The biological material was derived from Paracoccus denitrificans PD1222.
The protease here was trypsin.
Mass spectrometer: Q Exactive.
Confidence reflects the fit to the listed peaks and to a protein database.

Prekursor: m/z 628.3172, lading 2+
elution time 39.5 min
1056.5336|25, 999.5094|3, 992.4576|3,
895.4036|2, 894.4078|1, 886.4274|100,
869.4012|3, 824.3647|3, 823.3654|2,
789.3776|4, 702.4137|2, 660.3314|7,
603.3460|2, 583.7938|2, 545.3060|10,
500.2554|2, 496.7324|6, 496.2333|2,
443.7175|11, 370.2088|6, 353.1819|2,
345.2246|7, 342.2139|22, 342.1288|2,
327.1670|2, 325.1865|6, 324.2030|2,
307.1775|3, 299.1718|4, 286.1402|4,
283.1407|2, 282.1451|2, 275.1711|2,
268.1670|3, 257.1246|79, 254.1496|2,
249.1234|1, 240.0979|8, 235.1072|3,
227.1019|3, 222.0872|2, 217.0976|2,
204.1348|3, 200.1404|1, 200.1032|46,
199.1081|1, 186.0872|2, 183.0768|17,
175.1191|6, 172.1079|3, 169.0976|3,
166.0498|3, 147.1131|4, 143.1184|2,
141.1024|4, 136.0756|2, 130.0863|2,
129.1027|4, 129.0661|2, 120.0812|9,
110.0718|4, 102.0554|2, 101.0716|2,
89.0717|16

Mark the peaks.
y_8 886.4274
b_3 257.1246
b_2 200.1032
y_10 1056.5336
a_4 342.2139
b_2-NH3 183.0768
y_8++ 443.7175
y_5 545.3060
b_3-NH3 240.0979
y_3 345.2246
y_6 660.3314
b_4 370.2088
y_1 175.1191
internal QGL 299.1718
y_7 789.3776
y_9 999.5094
internal PE 227.1019
a_2 172.1079
y_8-NH3 869.4012
internal GLP 268.1670
b_4-NH3 353.1819
immonium Q 101.0716
internal QG 186.0872
y_9++ 500.2554
internal PED 342.1288
immonium E 102.0554
y_11-H2O++ 583.7938
internal PE-CO 199.1081

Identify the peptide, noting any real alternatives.
AQGLPEDAEGLR (99%)

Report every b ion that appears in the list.
b2, b3 and b4.